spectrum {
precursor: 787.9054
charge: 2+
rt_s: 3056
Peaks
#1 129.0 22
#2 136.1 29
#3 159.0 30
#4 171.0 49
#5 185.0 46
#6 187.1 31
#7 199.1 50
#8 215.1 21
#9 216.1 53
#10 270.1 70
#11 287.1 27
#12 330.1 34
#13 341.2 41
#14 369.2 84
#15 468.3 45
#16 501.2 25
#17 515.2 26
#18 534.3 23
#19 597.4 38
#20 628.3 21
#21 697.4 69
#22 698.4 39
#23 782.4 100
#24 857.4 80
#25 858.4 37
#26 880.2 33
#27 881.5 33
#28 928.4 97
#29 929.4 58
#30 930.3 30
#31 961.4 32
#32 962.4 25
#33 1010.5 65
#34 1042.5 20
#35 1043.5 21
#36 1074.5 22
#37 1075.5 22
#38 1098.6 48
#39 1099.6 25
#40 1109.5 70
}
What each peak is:
185.0 → y1
515.2 → y4
628.3 → y5
857.4 → y8
928.4 → y9
1098.6 → y11
215.1 → b2
330.1 → b3
534.3 → b5
1042.5 → b11-H2O
1043.5 → b11-NH3
187.1 → a2
858.4 → y8 isotope
929.4 → y9 isotope
1099.6 → y11 isotope
Sequence: LTDFGLAAGTISNER(+10)
Match confidence: 99%
PTMs: a heavy SILAC label on R15 | Molecular formula: C61[13C]6H109N15[15N]4O24 | Calculated monoisotopic mass: 1573.7976 Da | Precursor error: -0.8 ppm | Explained intensity: 35% | Bond coverage: 9 of 14 | Protein: Cell cycle protein kinase DBF2 (DBF2, P22204) | Position in protein: 316-330 | Species: Saccharomyces cerevisiae

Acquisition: Source species: Saccharomyces cerevisiae. Experimental condition: material: chromatin fraction. The digesting enzyme was trypsin. Mass spectrometer: Orbitrap Fusion. Fragmentation method: HCD. MS2 resolution: low (0.5 m/z tolerance).